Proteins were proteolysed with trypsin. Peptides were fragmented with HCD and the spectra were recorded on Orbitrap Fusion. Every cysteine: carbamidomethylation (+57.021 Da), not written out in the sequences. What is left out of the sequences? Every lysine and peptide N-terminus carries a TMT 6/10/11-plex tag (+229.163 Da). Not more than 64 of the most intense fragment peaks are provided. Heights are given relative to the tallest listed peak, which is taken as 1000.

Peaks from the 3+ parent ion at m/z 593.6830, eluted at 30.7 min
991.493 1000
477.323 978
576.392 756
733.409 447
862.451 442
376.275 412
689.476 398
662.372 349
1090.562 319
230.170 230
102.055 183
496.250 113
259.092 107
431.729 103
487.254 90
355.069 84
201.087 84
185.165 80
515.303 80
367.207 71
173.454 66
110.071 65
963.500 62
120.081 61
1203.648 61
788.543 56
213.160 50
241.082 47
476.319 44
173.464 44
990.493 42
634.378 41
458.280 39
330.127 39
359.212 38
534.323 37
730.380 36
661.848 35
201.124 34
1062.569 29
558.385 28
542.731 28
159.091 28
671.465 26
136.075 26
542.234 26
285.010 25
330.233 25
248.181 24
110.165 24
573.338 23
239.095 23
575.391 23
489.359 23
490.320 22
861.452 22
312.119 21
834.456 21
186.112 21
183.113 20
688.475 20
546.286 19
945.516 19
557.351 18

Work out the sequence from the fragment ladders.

The precursor m/z of 593.6830 at charge 3+ translates to a neutral mass of 1778.027 Da.

With water plus a proton (19.018) as the starting point, the y ladder from the C-terminus reads:
y1 376.275: +357.257 = K(+229.16)
y2 477.323: +101.048 = T
y3 576.392: +99.069 = V
y4 689.476: +113.084 = L/I
y5 788.543: +99.067 = V
Step from the final y ion to the whole peptide (MH+): 990.49 = unidentified residues

b-ion ladder, read starting at the N-terminus, from a single proton (1.007):
b1 359.212: +358.205 = E with the terminal +229.16
b2 458.280: +99.068 = V
b3 515.303: +57.023 = G
b4 662.372: +147.069 = F
b5 733.409: +71.037 = A
b6 862.451: +129.042 = E
b7 991.493: +129.042 = E
b8 1090.562: +99.069 = V
b9 1203.648: +113.086 = L/I
Final b -> MH+ less water: 557.38 = unidentified residues

EVGFAEEVLVTK, calculated mass 1778.023 Da, is the peptide that was matched. These steps cannot tell L from I.

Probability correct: 99%
Ions assigned:
b(7)	991.493
y(2)	477.323
y(3)	576.392
b(5)	733.409
b(6)	862.451
y(1)	376.275
y(4)	689.476
b(4)	662.372
b(8)	1090.562
whole tag	230.170
E immonium	102.055
EE internal	259.092
AE internal	201.087
VL-CO internal	185.165
b(3)	515.303
a(7)	963.500
F immonium	120.081
b(9)	1203.648
y(5)	788.543
VL internal	213.160
EE-H2O internal	241.082
a(4)	634.378
b(2)	458.280
AEE internal	330.127
b(1)	359.212
VT internal	201.124
a(8)	1062.569
y(3)-H2O	558.385
y(4)-H2O	671.465
AEE-H2O internal	312.119
a(6)	834.456
VT-H2O internal	183.113